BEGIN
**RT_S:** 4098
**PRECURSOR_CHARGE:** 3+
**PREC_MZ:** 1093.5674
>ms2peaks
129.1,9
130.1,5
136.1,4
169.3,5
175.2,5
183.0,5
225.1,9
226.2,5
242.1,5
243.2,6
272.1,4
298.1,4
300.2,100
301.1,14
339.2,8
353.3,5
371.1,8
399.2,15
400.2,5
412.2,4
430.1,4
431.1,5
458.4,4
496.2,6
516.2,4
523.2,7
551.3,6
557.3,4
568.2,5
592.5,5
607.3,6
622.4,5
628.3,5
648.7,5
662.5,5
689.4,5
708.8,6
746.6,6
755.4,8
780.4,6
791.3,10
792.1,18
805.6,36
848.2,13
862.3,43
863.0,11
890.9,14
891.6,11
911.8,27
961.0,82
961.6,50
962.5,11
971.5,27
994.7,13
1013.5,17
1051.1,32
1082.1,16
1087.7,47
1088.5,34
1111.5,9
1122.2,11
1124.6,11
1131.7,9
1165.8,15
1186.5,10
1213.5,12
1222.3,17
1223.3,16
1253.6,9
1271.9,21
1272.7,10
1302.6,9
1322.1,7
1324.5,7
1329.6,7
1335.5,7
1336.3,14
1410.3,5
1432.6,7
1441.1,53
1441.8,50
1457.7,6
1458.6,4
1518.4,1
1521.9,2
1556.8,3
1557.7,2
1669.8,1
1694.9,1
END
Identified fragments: y4 = 523.2, y5 +V = 622.4, y10 = 1124.6, y11 +E = 1253.6, y13 +TC = 1457.7, y14 +V = 1556.8, y15 +I = 1669.8, y21++ = 1165.8, y22++ +L = 1222.3, y23++ +V = 1271.9, y23+++ = 848.2, y24+++ +K = 890.9, y26++ +PI = 1441.1, y26+++ = 961.0, b2 +[+42.0106]-SI = 243.2, b3 +G = 300.2, b4 +V = 399.2, b5 +P = 496.2, b15++ = 805.6, b16++ +I = 862.3, b17++ +V = 911.8, b18++ +T = 961.6, b19++ +C = 1013.5, y1-H2O = 129.1, y7-NH3 = 791.3, y8-H2O = 891.6, b2-H2O = 225.1, a3 = 272.1, y22-NH3++ or y22-H2O++ = 1213.5, p-H2O+++ = 1087.7, imm Y = 136.1, b4 isotope = 400.2, y13 isotope = 1458.6, y14 isotope = 1557.7
Peptide matches:
* [+42.0106]-SIGVPIKVLHEAEGHIVTCETNTGEVYRGK (99%)
Mods: acetylation on the N-terminus
Molecular formula: C143H232N40O46S
Precursor error: +1.2 ppm
Intensity explained: 57%
Backbone bonds with an ion: 16 of 29
From protein: Small nuclear ribonucleoprotein Sm D3 (Snrpd3, P62320)
Position in protein: 2-31
Taxon: Mus musculus
Stretches of unproven order: S1-I2, H10-H15, T21-E25, Y27-K30

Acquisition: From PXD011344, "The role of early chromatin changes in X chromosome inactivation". In terms of species, the sample is from Mus musculus. For digestion, trypsin was used. Note that the data were acquired on Orbitrap Fusion with HCD fragmentation. Fragment tolerance: 0.5 m/z.